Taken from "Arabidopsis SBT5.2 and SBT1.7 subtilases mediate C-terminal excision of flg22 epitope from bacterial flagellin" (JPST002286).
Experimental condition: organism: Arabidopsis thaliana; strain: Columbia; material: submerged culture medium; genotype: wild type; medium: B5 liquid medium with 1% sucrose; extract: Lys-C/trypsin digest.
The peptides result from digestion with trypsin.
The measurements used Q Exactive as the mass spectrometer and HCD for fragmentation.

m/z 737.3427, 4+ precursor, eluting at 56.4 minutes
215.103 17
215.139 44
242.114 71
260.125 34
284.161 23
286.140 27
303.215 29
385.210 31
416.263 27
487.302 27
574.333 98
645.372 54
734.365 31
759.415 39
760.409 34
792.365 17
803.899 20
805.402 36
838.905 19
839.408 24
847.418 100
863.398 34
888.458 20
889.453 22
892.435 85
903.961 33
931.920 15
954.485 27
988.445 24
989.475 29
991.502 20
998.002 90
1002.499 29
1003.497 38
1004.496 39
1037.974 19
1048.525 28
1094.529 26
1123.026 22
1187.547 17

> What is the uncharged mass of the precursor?
2945.342 Da; that is (m/z − 1.00728) times 4.

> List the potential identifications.
- TSAVDVEGIVNHVETDEC(+57.02)VSAC(+57.02)GVDRK (prob. 0.99)

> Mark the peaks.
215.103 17 unassigned
215.139 44 unassigned
242.114 71 b3-H2O+
260.125 34 b3+
284.161 23 unassigned
286.140 27 internal AVD
303.215 29 y2+
385.210 31 internal AVDV
416.263 27 unassigned
487.302 27 unassigned
574.333 98 y5+
645.372 54 unassigned
734.365 31 y6+
759.415 39 unassigned
760.409 34 unassigned
792.365 17 unassigned
803.899 20 unassigned
805.402 36 y7+
838.905 19 unassigned
839.408 24 unassigned
847.418 100 unassigned
863.398 34 y23+++
888.458 20 unassigned
889.453 22 unassigned
892.435 85 y8+
903.961 33 unassigned
931.920 15 unassigned
954.485 27 unassigned
988.445 24 y17++
989.475 29 unassigned
991.502 20 y9+
998.002 90 unassigned
1002.499 29 unassigned
1003.497 38 unassigned
1004.496 39 unassigned
1037.974 19 y18++
1048.525 28 unassigned
1094.529 26 unassigned
1123.026 22 y20++
1187.547 17 y21++

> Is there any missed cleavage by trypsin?
1, after R26.

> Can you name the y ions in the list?
y2, y5, y6, y7, y8, y9, y17, y18, y20, y21 and y23.

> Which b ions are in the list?
b3.